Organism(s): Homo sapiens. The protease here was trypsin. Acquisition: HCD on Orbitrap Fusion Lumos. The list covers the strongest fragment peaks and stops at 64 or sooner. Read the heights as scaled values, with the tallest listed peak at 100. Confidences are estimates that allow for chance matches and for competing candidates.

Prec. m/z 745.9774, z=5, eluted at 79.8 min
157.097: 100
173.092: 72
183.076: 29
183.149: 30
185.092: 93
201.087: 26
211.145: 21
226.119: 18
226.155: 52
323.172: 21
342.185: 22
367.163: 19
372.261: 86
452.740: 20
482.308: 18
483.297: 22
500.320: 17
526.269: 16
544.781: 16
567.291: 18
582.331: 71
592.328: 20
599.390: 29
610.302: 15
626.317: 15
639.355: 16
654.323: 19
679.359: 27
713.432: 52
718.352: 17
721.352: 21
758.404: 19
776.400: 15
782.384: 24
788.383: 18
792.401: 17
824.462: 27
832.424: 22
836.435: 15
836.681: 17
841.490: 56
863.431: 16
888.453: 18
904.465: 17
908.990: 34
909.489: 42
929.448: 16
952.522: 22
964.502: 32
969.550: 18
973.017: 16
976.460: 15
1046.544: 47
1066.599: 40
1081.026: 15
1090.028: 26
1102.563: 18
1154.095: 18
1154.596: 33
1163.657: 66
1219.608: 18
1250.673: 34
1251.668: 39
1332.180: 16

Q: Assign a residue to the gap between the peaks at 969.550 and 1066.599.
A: The interval measures 97.049 and matches proline (P), residue mass 97.053.

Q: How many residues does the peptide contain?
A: It contains 33 residues.

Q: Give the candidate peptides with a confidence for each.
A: EAPSPLMIHSPQMSQFQSLTHQSPPQQNVQPKK - 0.99

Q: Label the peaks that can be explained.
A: 157.097 is internal PS-CO | 173.092 is a2 | 183.076 is b2-H2O | 183.149 is internal PL-CO | 185.092 is internal PS | 201.087 is b2 | 211.145 is internal PL | 226.119 is internal PQ | 226.155 is internal PK | 323.172 is internal PPQ | 342.185 is internal PLM | 367.163 is b4-H2O | 372.261 is y3 | 482.308 is y4-H2O | 483.297 is y4-NH3 | 500.320 is y4 | 526.269 is internal PSPLM | 567.291 is internal PQQNV | 582.331 is y10^2 | 592.328 is internal PLMIH | 599.390 is y5 | 639.355 is internal PSPLMI | 679.359 is internal PLMIHS | 713.432 is y6 | 758.404 is y13^2 | 824.462 is y7-NH3 | 841.490 is y7 | 888.453 is y23^3 | 908.990 is y16^2 | 909.489 is y16^2 13C | 952.522 is y8-NH3 | 964.502 is y17-NH3^2 | 969.550 is y8 | 973.017 is y17^2 | 1046.544 is y18^2 | 1066.599 is y9 | 1154.095 is y20^2 | 1154.596 is y20^2 13C | 1163.657 is y10 | 1219.608 is y21^2 | 1250.673 is y11 | 1251.668 is y11 13C | 1332.180 is y23^2